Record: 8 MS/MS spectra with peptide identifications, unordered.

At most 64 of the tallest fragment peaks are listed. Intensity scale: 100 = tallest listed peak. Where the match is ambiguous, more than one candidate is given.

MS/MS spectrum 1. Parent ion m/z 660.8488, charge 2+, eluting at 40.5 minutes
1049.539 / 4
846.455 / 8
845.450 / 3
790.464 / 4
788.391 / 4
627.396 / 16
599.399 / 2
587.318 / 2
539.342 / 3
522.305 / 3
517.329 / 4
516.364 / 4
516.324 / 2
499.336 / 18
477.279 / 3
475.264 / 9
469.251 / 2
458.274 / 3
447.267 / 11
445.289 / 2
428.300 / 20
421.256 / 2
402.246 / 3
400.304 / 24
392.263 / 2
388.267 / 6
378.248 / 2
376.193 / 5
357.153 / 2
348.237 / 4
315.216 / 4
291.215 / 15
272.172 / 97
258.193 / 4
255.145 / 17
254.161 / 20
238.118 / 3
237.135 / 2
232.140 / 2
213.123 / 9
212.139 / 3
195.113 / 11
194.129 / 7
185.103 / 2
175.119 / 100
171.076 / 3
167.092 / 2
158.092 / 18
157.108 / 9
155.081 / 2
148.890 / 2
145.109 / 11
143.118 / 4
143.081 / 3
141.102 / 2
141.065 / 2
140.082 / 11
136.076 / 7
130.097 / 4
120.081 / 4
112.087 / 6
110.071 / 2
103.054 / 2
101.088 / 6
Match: [iTRAQ4plex]-IGLAQYSGDPR
How sure: 0.99
Bonds covered: 8 of 10
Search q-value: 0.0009
Ion assignments:
1049.539 / 4 <b9>
846.455 / 8 <n/a>
845.450 / 3 <n/a>
790.464 / 4 <b6>
788.391 / 4 <n/a>
627.396 / 16 <b5>
599.399 / 2 <a5>
587.318 / 2 <n/a>
539.342 / 3 <n/a>
522.305 / 3 <n/a>
517.329 / 4 <n/a>
516.364 / 4 <n/a>
516.324 / 2 <n/a>
499.336 / 18 <b4>
477.279 / 3 <n/a>
475.264 / 9 <n/a>
469.251 / 2 <n/a>
458.274 / 3 <n/a>
447.267 / 11 <n/a>
445.289 / 2 <n/a>
428.300 / 20 <b3>
421.256 / 2 <n/a>
402.246 / 3 <n/a>
400.304 / 24 <a3>
392.263 / 2 <n/a>
388.267 / 6 <n/a>
378.248 / 2 <n/a>
376.193 / 5 <n/a>
357.153 / 2 <n/a>
348.237 / 4 <n/a>
315.216 / 4 <b2>
291.215 / 15 <n/a>
272.172 / 97 <y2>
258.193 / 4 <b1>
255.145 / 17 <y2-NH3>
254.161 / 20 <y2-H2O>
238.118 / 3 <n/a>
237.135 / 2 <n/a>
232.140 / 2 <n/a>
213.123 / 9 <n/a>
212.139 / 3 <n/a>
195.113 / 11 <n/a>
194.129 / 7 <n/a>
185.103 / 2 <n/a>
175.119 / 100 <y1>
171.076 / 3 <n/a>
167.092 / 2 <n/a>
158.092 / 18 <y1-NH3>
157.108 / 9 <y1-H2O>
155.081 / 2 <n/a>
148.890 / 2 <n/a>
145.109 / 11 <cleaved tag>
143.118 / 4 <n/a>
143.081 / 3 <n/a>
141.102 / 2 <n/a>
141.065 / 2 <n/a>
140.082 / 11 <n/a>
136.076 / 7 <immonium Y>
130.097 / 4 <n/a>
120.081 / 4 <n/a>
112.087 / 6 <immonium R-NH3>
110.071 / 2 <n/a>
103.054 / 2 <n/a>
101.088 / 6 <n/a>

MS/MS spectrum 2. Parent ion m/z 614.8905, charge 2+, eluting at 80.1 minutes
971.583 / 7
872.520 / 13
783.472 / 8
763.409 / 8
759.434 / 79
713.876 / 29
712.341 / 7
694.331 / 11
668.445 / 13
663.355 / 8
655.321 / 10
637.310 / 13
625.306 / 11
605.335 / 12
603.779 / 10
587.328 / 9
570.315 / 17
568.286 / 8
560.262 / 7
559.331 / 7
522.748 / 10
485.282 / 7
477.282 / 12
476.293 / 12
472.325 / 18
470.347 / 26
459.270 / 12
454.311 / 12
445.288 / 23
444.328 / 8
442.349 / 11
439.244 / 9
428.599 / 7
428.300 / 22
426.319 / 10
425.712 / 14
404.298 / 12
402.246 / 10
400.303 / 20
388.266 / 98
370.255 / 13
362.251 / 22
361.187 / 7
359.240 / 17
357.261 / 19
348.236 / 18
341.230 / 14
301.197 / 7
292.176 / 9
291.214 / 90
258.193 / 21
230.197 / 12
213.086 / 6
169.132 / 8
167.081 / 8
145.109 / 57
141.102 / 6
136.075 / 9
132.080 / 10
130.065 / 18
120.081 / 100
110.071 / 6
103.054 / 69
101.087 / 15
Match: [iTRAQ4plex]-LVLPSLISSR
How sure: 0.90
Bonds covered: 3 of 9
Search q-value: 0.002
Ion assignments:
971.583 / 7 <y9>
872.520 / 13 <y8>
783.472 / 8 <n/a>
763.409 / 8 <n/a>
759.434 / 79 <y7>
713.876 / 29 <n/a>
712.341 / 7 <n/a>
694.331 / 11 <n/a>
668.445 / 13 <n/a>
663.355 / 8 <n/a>
655.321 / 10 <n/a>
637.310 / 13 <n/a>
625.306 / 11 <n/a>
605.335 / 12 <n/a>
603.779 / 10 <n/a>
587.328 / 9 <n/a>
570.315 / 17 <n/a>
568.286 / 8 <n/a>
560.262 / 7 <n/a>
559.331 / 7 <n/a>
522.748 / 10 <n/a>
485.282 / 7 <n/a>
477.282 / 12 <n/a>
476.293 / 12 <n/a>
472.325 / 18 <n/a>
470.347 / 26 <b3>
459.270 / 12 <n/a>
454.311 / 12 <n/a>
445.288 / 23 <n/a>
444.328 / 8 <n/a>
442.349 / 11 <a3>
439.244 / 9 <n/a>
428.599 / 7 <n/a>
428.300 / 22 <n/a>
426.319 / 10 <n/a>
425.712 / 14 <n/a>
404.298 / 12 <n/a>
402.246 / 10 <n/a>
400.303 / 20 <n/a>
388.266 / 98 <n/a>
370.255 / 13 <n/a>
362.251 / 22 <n/a>
361.187 / 7 <n/a>
359.240 / 17 <n/a>
357.261 / 19 <b2>
348.236 / 18 <n/a>
341.230 / 14 <n/a>
301.197 / 7 <n/a>
292.176 / 9 <n/a>
291.214 / 90 <n/a>
258.193 / 21 <b1>
230.197 / 12 <a1>
213.086 / 6 <n/a>
169.132 / 8 <n/a>
167.081 / 8 <n/a>
145.109 / 57 <cleaved tag>
141.102 / 6 <n/a>
136.075 / 9 <n/a>
132.080 / 10 <n/a>
130.065 / 18 <n/a>
120.081 / 100 <n/a>
110.071 / 6 <n/a>
103.054 / 69 <n/a>
101.087 / 15 <n/a>

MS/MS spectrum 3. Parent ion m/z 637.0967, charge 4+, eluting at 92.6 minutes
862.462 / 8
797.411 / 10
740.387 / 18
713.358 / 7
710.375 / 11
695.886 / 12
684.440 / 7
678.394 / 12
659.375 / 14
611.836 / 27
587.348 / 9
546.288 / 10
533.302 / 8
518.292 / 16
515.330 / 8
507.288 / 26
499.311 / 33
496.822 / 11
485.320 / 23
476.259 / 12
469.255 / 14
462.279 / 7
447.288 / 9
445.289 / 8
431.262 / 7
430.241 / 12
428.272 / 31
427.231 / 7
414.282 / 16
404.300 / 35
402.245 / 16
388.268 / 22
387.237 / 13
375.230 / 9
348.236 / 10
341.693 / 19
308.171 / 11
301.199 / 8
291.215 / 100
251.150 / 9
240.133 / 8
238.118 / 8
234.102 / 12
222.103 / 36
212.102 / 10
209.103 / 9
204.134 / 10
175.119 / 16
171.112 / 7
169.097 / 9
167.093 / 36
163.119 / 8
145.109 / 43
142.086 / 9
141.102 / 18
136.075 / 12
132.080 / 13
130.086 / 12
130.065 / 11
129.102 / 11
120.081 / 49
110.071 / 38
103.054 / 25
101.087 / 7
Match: [iTRAQ4plex]-IEWHLNAFSTK[iTRAQ4plex]DEVIEAVR
How sure: 0.90
Bonds covered: 6 of 18
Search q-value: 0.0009
Ion assignments:
862.462 / 8 <n/a>
797.411 / 10 <n/a>
740.387 / 18 <n/a>
713.358 / 7 <n/a>
710.375 / 11 <b4>
695.886 / 12 <y11++>
684.440 / 7 <n/a>
678.394 / 12 <n/a>
659.375 / 14 <n/a>
611.836 / 27 <n/a>
587.348 / 9 <y5>
546.288 / 10 <n/a>
533.302 / 8 <n/a>
518.292 / 16 <n/a>
515.330 / 8 <n/a>
507.288 / 26 <n/a>
499.311 / 33 <n/a>
496.822 / 11 <n/a>
485.320 / 23 <n/a>
476.259 / 12 <n/a>
469.255 / 14 <b6++>
462.279 / 7 <n/a>
447.288 / 9 <n/a>
445.289 / 8 <n/a>
431.262 / 7 <n/a>
430.241 / 12 <n/a>
428.272 / 31 <n/a>
427.231 / 7 <n/a>
414.282 / 16 <n/a>
404.300 / 35 <n/a>
402.245 / 16 <n/a>
388.268 / 22 <n/a>
387.237 / 13 <b2>
375.230 / 9 <n/a>
348.236 / 10 <n/a>
341.693 / 19 <n/a>
308.171 / 11 <n/a>
301.199 / 8 <n/a>
291.215 / 100 <n/a>
251.150 / 9 <n/a>
240.133 / 8 <n/a>
238.118 / 8 <n/a>
234.102 / 12 <n/a>
222.103 / 36 <n/a>
212.102 / 10 <n/a>
209.103 / 9 <n/a>
204.134 / 10 <n/a>
175.119 / 16 <y1>
171.112 / 7 <n/a>
169.097 / 9 <n/a>
167.093 / 36 <n/a>
163.119 / 8 <n/a>
145.109 / 43 <cleaved tag>
142.086 / 9 <n/a>
141.102 / 18 <n/a>
136.075 / 12 <n/a>
132.080 / 13 <n/a>
130.086 / 12 <n/a>
130.065 / 11 <n/a>
129.102 / 11 <n/a>
120.081 / 49 <immonium F>
110.071 / 38 <immonium H>
103.054 / 25 <n/a>
101.087 / 7 <n/a>

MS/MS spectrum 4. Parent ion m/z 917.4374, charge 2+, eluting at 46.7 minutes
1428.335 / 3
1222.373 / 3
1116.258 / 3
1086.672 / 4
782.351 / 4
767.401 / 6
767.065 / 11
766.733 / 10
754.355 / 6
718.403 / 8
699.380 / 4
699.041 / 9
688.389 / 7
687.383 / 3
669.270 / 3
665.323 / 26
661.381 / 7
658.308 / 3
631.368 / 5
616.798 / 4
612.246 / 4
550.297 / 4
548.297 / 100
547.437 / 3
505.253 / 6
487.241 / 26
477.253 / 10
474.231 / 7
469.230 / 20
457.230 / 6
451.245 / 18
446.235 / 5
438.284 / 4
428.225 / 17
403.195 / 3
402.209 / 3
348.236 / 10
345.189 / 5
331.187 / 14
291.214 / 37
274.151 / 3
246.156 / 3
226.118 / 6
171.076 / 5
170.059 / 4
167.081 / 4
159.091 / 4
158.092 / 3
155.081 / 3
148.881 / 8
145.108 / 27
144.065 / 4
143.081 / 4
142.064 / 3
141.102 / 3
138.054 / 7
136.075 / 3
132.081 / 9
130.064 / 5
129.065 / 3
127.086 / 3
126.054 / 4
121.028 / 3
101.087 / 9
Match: [iTRAQ4plex]-WSSPPQC[Carbamidomethyl]EGLPC[Carbamidomethyl]K[iTRAQ4plex]
How sure: 0.90
Bonds covered: 8 of 12
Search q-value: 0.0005
Ion assignments:
1428.335 / 3 <n/a>
1222.373 / 3 <n/a>
1116.258 / 3 <n/a>
1086.672 / 4 <n/a>
782.351 / 4 <n/a>
767.401 / 6 <n/a>
767.065 / 11 <n/a>
766.733 / 10 <n/a>
754.355 / 6 <n/a>
718.403 / 8 <y5>
699.380 / 4 <n/a>
699.041 / 9 <n/a>
688.389 / 7 <n/a>
687.383 / 3 <n/a>
669.270 / 3 <internal-PPQC[Carbamidomethyl]EG>
665.323 / 26 <y10++>
661.381 / 7 <y4>
658.308 / 3 <n/a>
631.368 / 5 <n/a>
616.798 / 4 <y9++>
612.246 / 4 <internal-PPQC[Carbamidomethyl]E>
550.297 / 4 <n/a>
548.297 / 100 <y3>
547.437 / 3 <n/a>
505.253 / 6 <b3>
487.241 / 26 <b3-H2O>
477.253 / 10 <a3>
474.231 / 7 <n/a>
469.230 / 20 <n/a>
457.230 / 6 <n/a>
451.245 / 18 <y2>
446.235 / 5 <n/a>
438.284 / 4 <n/a>
428.225 / 17 <n/a>
403.195 / 3 <n/a>
402.209 / 3 <n/a>
348.236 / 10 <n/a>
345.189 / 5 <n/a>
331.187 / 14 <b1>
291.214 / 37 <y1>
274.151 / 3 <n/a>
246.156 / 3 <n/a>
226.118 / 6 <internal-PQ>
171.076 / 5 <n/a>
170.059 / 4 <n/a>
167.081 / 4 <n/a>
159.091 / 4 <immonium W>
158.092 / 3 <n/a>
155.081 / 3 <n/a>
148.881 / 8 <n/a>
145.108 / 27 <cleaved tag>
144.065 / 4 <n/a>
143.081 / 4 <n/a>
142.064 / 3 <n/a>
141.102 / 3 <n/a>
138.054 / 7 <n/a>
136.075 / 3 <n/a>
132.081 / 9 <n/a>
130.064 / 5 <n/a>
129.065 / 3 <n/a>
127.086 / 3 <n/a>
126.054 / 4 <n/a>
121.028 / 3 <n/a>
101.087 / 9 <n/a>

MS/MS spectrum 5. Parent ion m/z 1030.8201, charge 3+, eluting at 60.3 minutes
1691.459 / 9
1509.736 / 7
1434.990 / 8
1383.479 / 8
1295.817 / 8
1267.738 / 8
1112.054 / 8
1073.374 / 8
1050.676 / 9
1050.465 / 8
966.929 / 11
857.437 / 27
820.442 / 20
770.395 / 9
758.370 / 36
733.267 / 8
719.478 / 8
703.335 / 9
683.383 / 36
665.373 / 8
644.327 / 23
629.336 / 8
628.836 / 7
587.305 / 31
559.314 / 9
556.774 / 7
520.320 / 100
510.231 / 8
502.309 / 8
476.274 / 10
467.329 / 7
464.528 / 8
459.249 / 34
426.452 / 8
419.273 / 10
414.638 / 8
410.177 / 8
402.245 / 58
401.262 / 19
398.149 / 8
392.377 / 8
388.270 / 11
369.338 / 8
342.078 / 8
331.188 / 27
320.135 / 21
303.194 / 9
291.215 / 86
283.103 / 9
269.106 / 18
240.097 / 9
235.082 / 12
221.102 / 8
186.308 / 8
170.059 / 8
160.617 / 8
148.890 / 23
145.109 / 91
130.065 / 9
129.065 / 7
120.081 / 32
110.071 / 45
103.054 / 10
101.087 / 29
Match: [iTRAQ4plex]-WQQGNVFSC[Carbamidomethyl]SVMHEALHNHYTQK[iTRAQ4plex] as its M+1 isotope
How sure: 0.90
Bonds covered: 11 of 22
Ion assignments:
1691.459 / 9 <n/a>
1509.736 / 7 <n/a>
1434.990 / 8 <n/a>
1383.479 / 8 <n/a>
1295.817 / 8 <n/a>
1267.738 / 8 <n/a>
1112.054 / 8 <n/a>
1073.374 / 8 <n/a>
1050.676 / 9 <n/a>
1050.465 / 8 <n/a>
966.929 / 11 <n/a>
857.437 / 27 <b6>
820.442 / 20 <y5>
770.395 / 9 <n/a>
758.370 / 36 <b5>
733.267 / 8 <n/a>
719.478 / 8 <n/a>
703.335 / 9 <n/a>
683.383 / 36 <y4>
665.373 / 8 <y4-H2O>
644.327 / 23 <b4>
629.336 / 8 <n/a>
628.836 / 7 <n/a>
587.305 / 31 <b3>
559.314 / 9 <a3>
556.774 / 7 <n/a>
520.320 / 100 <y3>
510.231 / 8 <n/a>
502.309 / 8 <y3-H2O>
476.274 / 10 <n/a>
467.329 / 7 <n/a>
464.528 / 8 <n/a>
459.249 / 34 <b2>
426.452 / 8 <n/a>
419.273 / 10 <y2>
414.638 / 8 <n/a>
410.177 / 8 <n/a>
402.245 / 58 <y2-NH3>
401.262 / 19 <y2-H2O>
398.149 / 8 <internal-MHE>
392.377 / 8 <n/a>
388.270 / 11 <n/a>
369.338 / 8 <n/a>
342.078 / 8 <n/a>
331.188 / 27 <b1>
320.135 / 21 <n/a>
303.194 / 9 <a1>
291.215 / 86 <y1>
283.103 / 9 <n/a>
269.106 / 18 <internal-MH>
240.097 / 9 <n/a>
235.082 / 12 <n/a>
221.102 / 8 <n/a>
186.308 / 8 <n/a>
170.059 / 8 <n/a>
160.617 / 8 <n/a>
148.890 / 23 <n/a>
145.109 / 91 <cleaved tag>
130.065 / 9 <n/a>
129.065 / 7 <n/a>
120.081 / 32 <immonium F>
110.071 / 45 <immonium H>
103.054 / 10 <n/a>
101.087 / 29 <n/a>

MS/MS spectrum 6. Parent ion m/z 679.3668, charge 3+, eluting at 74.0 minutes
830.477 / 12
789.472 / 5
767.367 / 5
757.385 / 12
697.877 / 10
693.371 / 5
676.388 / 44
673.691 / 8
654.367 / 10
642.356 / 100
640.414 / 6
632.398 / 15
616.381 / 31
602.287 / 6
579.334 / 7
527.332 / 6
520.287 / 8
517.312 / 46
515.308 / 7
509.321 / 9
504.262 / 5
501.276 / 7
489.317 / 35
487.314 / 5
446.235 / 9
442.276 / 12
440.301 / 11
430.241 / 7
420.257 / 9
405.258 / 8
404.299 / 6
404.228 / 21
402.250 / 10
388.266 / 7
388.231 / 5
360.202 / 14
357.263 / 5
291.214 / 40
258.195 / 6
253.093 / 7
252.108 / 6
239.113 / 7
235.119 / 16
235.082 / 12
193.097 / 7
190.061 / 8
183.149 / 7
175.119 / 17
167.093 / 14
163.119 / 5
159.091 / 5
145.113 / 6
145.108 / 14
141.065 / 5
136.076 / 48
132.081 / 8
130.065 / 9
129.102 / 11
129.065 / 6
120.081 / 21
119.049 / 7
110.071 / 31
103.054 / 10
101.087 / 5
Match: [iTRAQ4plex]-LVTSIGDVVNHDPVVGDR
How sure: 0.90
Bonds covered: 7 of 17
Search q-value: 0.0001
Ion assignments:
830.477 / 12 <b7>
789.472 / 5 <n/a>
767.367 / 5 <n/a>
757.385 / 12 <y7>
697.877 / 10 <b12++>
693.371 / 5 <n/a>
676.388 / 44 <n/a>
673.691 / 8 <parent-NH3+++>
654.367 / 10 <n/a>
642.356 / 100 <y6>
640.414 / 6 <b5-H2O>
632.398 / 15 <n/a>
616.381 / 31 <n/a>
602.287 / 6 <n/a>
579.334 / 7 <n/a>
527.332 / 6 <b4-H2O>
520.287 / 8 <n/a>
517.312 / 46 <n/a>
515.308 / 7 <n/a>
509.321 / 9 <n/a>
504.262 / 5 <n/a>
501.276 / 7 <n/a>
489.317 / 35 <n/a>
487.314 / 5 <n/a>
446.235 / 9 <y4>
442.276 / 12 <n/a>
440.301 / 11 <b3-H2O>
430.241 / 7 <n/a>
420.257 / 9 <n/a>
405.258 / 8 <n/a>
404.299 / 6 <n/a>
404.228 / 21 <n/a>
402.250 / 10 <n/a>
388.266 / 7 <n/a>
388.231 / 5 <n/a>
360.202 / 14 <n/a>
357.263 / 5 <b2>
291.214 / 40 <n/a>
258.195 / 6 <b1>
253.093 / 7 <n/a>
252.108 / 6 <n/a>
239.113 / 7 <n/a>
235.119 / 16 <n/a>
235.082 / 12 <n/a>
193.097 / 7 <n/a>
190.061 / 8 <n/a>
183.149 / 7 <n/a>
175.119 / 17 <y1>
167.093 / 14 <n/a>
163.119 / 5 <n/a>
159.091 / 5 <n/a>
145.113 / 6 <n/a>
145.108 / 14 <n/a>
141.065 / 5 <n/a>
136.076 / 48 <n/a>
132.081 / 8 <n/a>
130.065 / 9 <n/a>
129.102 / 11 <n/a>
129.065 / 6 <n/a>
120.081 / 21 <n/a>
119.049 / 7 <n/a>
110.071 / 31 <immonium H>
103.054 / 10 <n/a>
101.087 / 5 <n/a>

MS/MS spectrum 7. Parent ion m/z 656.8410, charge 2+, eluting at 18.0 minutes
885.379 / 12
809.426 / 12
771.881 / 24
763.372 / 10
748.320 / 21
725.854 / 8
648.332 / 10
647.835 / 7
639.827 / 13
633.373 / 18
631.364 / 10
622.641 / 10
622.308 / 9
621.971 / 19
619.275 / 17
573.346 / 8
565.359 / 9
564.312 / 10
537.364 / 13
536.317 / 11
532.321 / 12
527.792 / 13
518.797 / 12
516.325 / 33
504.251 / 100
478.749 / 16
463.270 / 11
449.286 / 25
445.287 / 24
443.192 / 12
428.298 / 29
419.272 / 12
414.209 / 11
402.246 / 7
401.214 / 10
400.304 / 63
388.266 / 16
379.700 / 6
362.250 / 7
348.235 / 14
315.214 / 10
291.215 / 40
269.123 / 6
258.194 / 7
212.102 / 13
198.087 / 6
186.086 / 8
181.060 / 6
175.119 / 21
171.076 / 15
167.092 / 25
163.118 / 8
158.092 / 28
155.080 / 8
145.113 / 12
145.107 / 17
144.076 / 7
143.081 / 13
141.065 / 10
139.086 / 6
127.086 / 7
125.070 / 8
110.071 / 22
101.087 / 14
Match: [iTRAQ4plex]-LGIHEDSQNR
How sure: 0.99
Bonds covered: 7 of 9
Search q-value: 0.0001
Ion assignments:
885.379 / 12 <y7>
809.426 / 12 <b6>
771.881 / 24 <n/a>
763.372 / 10 <n/a>
748.320 / 21 <y6>
725.854 / 8 <n/a>
648.332 / 10 <parent-NH3++>
647.835 / 7 <parent-H2O++>
639.827 / 13 <n/a>
633.373 / 18 <n/a>
631.364 / 10 <n/a>
622.641 / 10 <n/a>
622.308 / 9 <n/a>
621.971 / 19 <n/a>
619.275 / 17 <y5>
573.346 / 8 <n/a>
565.359 / 9 <b4>
564.312 / 10 <n/a>
537.364 / 13 <a4>
536.317 / 11 <n/a>
532.321 / 12 <n/a>
527.792 / 13 <n/a>
518.797 / 12 <n/a>
516.325 / 33 <n/a>
504.251 / 100 <y4>
478.749 / 16 <n/a>
463.270 / 11 <n/a>
449.286 / 25 <n/a>
445.287 / 24 <n/a>
443.192 / 12 <y7++>
428.298 / 29 <b3>
419.272 / 12 <n/a>
414.209 / 11 <n/a>
402.246 / 7 <n/a>
401.214 / 10 <n/a>
400.304 / 63 <a3>
388.266 / 16 <n/a>
379.700 / 6 <n/a>
362.250 / 7 <n/a>
348.235 / 14 <n/a>
315.214 / 10 <b2>
291.215 / 40 <n/a>
269.123 / 6 <n/a>
258.194 / 7 <b1>
212.102 / 13 <n/a>
198.087 / 6 <n/a>
186.086 / 8 <n/a>
181.060 / 6 <n/a>
175.119 / 21 <y1>
171.076 / 15 <n/a>
167.092 / 25 <n/a>
163.118 / 8 <n/a>
158.092 / 28 <y1-NH3>
155.080 / 8 <n/a>
145.113 / 12 <n/a>
145.107 / 17 <n/a>
144.076 / 7 <n/a>
143.081 / 13 <n/a>
141.065 / 10 <n/a>
139.086 / 6 <n/a>
127.086 / 7 <n/a>
125.070 / 8 <n/a>
110.071 / 22 <immonium H>
101.087 / 14 <n/a>

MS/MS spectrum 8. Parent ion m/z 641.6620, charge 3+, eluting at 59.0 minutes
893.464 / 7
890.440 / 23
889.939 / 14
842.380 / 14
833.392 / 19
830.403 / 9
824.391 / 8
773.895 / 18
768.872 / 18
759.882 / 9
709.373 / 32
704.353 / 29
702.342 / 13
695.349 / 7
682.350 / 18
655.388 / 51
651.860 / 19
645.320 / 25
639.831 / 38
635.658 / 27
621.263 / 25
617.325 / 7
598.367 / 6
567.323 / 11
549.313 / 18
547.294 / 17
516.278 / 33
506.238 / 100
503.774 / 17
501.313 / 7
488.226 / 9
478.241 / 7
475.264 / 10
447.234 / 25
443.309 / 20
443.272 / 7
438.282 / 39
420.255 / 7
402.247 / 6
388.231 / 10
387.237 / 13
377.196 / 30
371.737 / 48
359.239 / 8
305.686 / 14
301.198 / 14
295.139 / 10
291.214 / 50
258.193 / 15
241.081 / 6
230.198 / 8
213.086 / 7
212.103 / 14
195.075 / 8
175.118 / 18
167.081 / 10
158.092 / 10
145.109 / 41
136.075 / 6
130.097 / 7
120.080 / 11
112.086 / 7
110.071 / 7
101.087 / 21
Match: [iTRAQ4plex]-LEEEGQSLK[iTRAQ4plex]DEMAR
How sure: 0.99
Bonds covered: 12 of 13
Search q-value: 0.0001
Ion assignments:
893.464 / 7 <y6>
890.440 / 23 <n/a>
889.939 / 14 <n/a>
842.380 / 14 <n/a>
833.392 / 19 <y13++>
830.403 / 9 <b6>
824.391 / 8 <y13-H2O++>
773.895 / 18 <b11++>
768.872 / 18 <y12++>
759.882 / 9 <n/a>
709.373 / 32 <b10++>
704.353 / 29 <y11++>
702.342 / 13 <b5>
695.349 / 7 <y11-H2O++>
682.350 / 18 <n/a>
655.388 / 51 <n/a>
651.860 / 19 <b9++>
645.320 / 25 <b4>
639.831 / 38 <y10++>
635.658 / 27 <parent-H2O+++>
621.263 / 25 <y5>
617.325 / 7 <a4>
598.367 / 6 <n/a>
567.323 / 11 <n/a>
549.313 / 18 <n/a>
547.294 / 17 <y8++>
516.278 / 33 <b3>
506.238 / 100 <y4>
503.774 / 17 <y7++>
501.313 / 7 <internal-LK[iTRAQ4plex]D>
488.226 / 9 <y4-H2O>
478.241 / 7 <n/a>
475.264 / 10 <n/a>
447.234 / 25 <y6++>
443.309 / 20 <n/a>
443.272 / 7 <n/a>
438.282 / 39 <n/a>
420.255 / 7 <n/a>
402.247 / 6 <n/a>
388.231 / 10 <internal-K[iTRAQ4plex]D>
387.237 / 13 <b2>
377.196 / 30 <y3>
371.737 / 48 <n/a>
359.239 / 8 <a2>
305.686 / 14 <n/a>
301.198 / 14 <n/a>
295.139 / 10 <n/a>
291.214 / 50 <n/a>
258.193 / 15 <b1>
241.081 / 6 <n/a>
230.198 / 8 <a1>
213.086 / 7 <n/a>
212.103 / 14 <n/a>
195.075 / 8 <n/a>
175.118 / 18 <y1>
167.081 / 10 <n/a>
158.092 / 10 <y1-NH3>
145.109 / 41 <cleaved tag>
136.075 / 6 <n/a>
130.097 / 7 <n/a>
120.080 / 11 <n/a>
112.086 / 7 <immonium R-NH3>
110.071 / 7 <n/a>
101.087 / 21 <n/a>

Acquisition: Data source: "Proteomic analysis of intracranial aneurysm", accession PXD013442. Species of origin: Homo sapiens. Proteolysis was carried out with trypsin. MS/MS on LTQ Orbitrap, fragmentation by HCD.